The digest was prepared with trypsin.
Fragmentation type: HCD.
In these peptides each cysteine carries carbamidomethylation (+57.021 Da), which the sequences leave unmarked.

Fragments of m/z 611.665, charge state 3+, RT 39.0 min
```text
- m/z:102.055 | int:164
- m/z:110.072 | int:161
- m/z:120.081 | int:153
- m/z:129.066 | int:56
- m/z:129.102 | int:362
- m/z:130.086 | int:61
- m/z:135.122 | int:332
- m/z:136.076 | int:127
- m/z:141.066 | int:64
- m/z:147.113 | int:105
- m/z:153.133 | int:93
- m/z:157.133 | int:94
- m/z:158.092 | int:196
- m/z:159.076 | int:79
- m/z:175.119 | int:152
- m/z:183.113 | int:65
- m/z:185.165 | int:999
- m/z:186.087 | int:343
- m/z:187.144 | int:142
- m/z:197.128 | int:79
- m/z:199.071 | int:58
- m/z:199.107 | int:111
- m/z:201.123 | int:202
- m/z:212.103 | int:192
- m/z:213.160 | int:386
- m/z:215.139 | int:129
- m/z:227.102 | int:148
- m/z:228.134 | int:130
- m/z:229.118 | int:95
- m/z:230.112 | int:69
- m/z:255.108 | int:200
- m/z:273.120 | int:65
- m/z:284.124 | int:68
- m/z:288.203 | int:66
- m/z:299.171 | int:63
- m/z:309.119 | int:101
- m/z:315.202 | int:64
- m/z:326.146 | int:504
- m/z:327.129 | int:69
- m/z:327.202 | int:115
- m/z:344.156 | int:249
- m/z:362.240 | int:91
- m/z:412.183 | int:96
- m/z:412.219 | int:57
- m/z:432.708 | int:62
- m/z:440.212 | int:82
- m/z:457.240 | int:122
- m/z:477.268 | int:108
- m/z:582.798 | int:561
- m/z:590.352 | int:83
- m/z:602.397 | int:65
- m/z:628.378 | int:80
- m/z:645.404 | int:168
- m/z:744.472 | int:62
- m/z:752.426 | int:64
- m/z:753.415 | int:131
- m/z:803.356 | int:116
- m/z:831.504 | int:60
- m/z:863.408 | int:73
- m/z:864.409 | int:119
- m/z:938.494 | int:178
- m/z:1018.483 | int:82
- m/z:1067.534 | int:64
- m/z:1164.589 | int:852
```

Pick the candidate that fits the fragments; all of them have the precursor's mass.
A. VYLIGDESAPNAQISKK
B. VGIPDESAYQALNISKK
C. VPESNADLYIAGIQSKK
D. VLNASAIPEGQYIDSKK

D

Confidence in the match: very high, 99%
Marked peaks:
102.055 immonium E
129.102 y1-H2O
130.086 y1-NH3
136.076 immonium Y
147.113 y1
185.165 a2
212.103 int ASA-H2O
213.160 b2
230.112 int ASA
255.108 int NAS-H2O
273.120 int NAS
284.124 int PEG
299.171 int LNA
327.202 b3
344.156 int NASA
362.240 y3
412.183 int PEGQ
477.268 y4
582.798 y10 2+
590.352 y5
753.415 y6
938.494 y8
1067.534 y9
1164.589 y10